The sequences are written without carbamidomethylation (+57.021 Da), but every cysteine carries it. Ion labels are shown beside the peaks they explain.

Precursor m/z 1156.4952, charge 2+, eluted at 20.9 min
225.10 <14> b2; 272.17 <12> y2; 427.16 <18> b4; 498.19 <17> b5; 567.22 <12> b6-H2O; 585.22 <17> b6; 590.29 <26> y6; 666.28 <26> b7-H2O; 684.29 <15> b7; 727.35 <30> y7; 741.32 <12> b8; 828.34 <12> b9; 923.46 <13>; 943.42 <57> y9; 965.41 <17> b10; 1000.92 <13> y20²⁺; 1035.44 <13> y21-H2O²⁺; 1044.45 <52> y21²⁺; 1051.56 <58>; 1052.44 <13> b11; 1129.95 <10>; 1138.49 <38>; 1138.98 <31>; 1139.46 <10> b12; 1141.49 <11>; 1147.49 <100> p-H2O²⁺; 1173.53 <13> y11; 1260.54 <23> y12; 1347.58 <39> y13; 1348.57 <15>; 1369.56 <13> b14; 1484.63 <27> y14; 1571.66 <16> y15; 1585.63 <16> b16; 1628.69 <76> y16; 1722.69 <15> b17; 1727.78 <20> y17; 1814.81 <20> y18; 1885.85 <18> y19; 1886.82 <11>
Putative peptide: SHSDASVGSHSSTESEHGSSSPR
Certainty: near certain
Competing matches: -
PTMs: none
Theoretical neutral mass: 2310.9697 Da
Error: +2.6 ppm
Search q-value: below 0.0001
From protein: Dynamin-binding protein (DNMBP, Q6XZF7)
Position in protein: 1351-1373
Taxon: Homo sapiens
Observed mass: 2310.976 Da

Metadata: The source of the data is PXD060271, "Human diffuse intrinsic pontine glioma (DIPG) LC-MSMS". In terms of species, the sample is from Homo sapiens. The sample: material: cells; extract: anti-Flag immunoprecipitation. Proteins were cut into peptides with trypsin. Spectra from Q Exactive HF, fragmentation method HCD.